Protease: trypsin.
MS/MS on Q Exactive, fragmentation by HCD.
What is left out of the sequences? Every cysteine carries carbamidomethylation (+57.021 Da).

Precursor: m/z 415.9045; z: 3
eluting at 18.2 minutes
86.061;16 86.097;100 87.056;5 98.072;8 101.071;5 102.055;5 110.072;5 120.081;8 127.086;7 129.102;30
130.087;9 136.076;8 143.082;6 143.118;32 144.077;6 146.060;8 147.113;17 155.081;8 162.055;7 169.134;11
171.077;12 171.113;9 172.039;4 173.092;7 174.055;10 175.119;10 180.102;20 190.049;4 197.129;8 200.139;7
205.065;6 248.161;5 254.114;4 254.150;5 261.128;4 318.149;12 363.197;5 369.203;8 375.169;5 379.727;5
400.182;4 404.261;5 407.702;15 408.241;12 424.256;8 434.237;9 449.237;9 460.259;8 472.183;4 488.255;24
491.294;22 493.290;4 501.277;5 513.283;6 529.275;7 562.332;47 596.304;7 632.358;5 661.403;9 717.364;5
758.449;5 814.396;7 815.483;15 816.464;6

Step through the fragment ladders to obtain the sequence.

The 3+ precursor ion, m/z 415.9045, has neutral mass 1244.692 Da.

Series: y; read from: C-terminus; start: water plus a proton (19.018):
y1 147.113: +128.095 = K
y3 404.261: +257.148 = a mass that would fit E + K, or R + T
y4 491.294: +87.033 = S
y5 562.332: +71.038 = A
y6 661.403: +99.071 = V
y7 758.449: +97.046 = P
y8 815.483: +57.034 = G
Remainder from the last y ion to MH+: 430.22 = an unread stretch

b series read N-terminus first; origin at a proton (1.007):
b2 261.128: +260.121 = a mass that would fit L/I + M(+15.99), or P + Y
b3 318.149: +57.021 = G
b5 488.255: +170.106 = a mass that would fit A + V, or G + L/I

Given the precursor mass, the b ion at 318.149 and the y ion at 815.483 break bonds that are 113.07 apart: L/I

Combined: [gap 260.121]GLGPVAS[gap 257.148]K. These steps give only the mass of each gap. Leu and Ile weigh the same, so both are written L.

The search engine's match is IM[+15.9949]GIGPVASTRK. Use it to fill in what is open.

Gap 260.121 -> IM[+15.9949] (260.119)
Gap 257.148 -> TR (257.149)
The peptide's calculated mass is 1244.691 Da.

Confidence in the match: 99%
Peak labels:
imm(L/I)	86.097
y5	562.332
internal GI-CO	143.118
y1-H2O	129.102
b5	488.255
y4	491.294
y1	147.113
y8	815.483
b3	318.149
y8²⁺	408.241
internal GI	171.113
y1-NH3	130.087
y6	661.403
b5-CH4SO	424.256
a5	460.259
internal GP	155.081
b2-CH4SO	197.129
internal GP-CO	127.086
internal M[+15.9949]G	205.065
y7	758.449
y3	404.261
y7²⁺	379.727
b3-CH4SO	254.150
internal M[+15.9949]GIG	375.169
y10²⁺	493.290
b2	261.128